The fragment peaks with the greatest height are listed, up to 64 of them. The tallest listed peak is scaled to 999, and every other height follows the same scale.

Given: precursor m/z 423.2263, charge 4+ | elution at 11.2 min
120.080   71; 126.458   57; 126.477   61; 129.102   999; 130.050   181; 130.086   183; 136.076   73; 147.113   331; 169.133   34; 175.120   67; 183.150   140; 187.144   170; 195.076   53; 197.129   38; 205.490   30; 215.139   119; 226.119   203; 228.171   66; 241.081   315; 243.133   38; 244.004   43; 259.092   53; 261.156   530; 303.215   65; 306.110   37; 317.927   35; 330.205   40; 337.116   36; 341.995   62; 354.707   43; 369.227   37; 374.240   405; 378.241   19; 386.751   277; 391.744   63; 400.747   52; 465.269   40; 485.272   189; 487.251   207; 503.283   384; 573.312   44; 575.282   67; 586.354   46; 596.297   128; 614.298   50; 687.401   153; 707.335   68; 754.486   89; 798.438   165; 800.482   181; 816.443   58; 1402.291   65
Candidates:
- KVKETTIEEEELNK - very high
PTMs: none | Monoisotopic mass: 1688.8832 Da | Mass error: -4.2 ppm | Matched intensity: 52% | Cleavages seen: 9 of 13 | Source protein: Histidine kinase/HSP90-like ATPase domain-containing protein (SMACR_04445, A0A8S8ZWW4) | Residues: 258-271 | Organism: Sordaria macrospora
Ions assigned:
129.102  y1-H2O
130.086  y1-NH3
147.113  y1
228.171  b2
261.156  y2
374.240  y3
391.744  b7-H2O++
400.747  b7++
465.269  b8++
485.272  y4-H2O
503.283  y4
586.354  b5
687.401  b6
800.482  b7

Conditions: The sample is from Sordaria macrospora. Sample details: strain: R19027 (wild type); genotype: wild type; genome: PRJNA391581; material: mycelium; time: 7 days; medium: BMM liquid medium; method: trypsin digestion, pH 8. Digested with trypsin.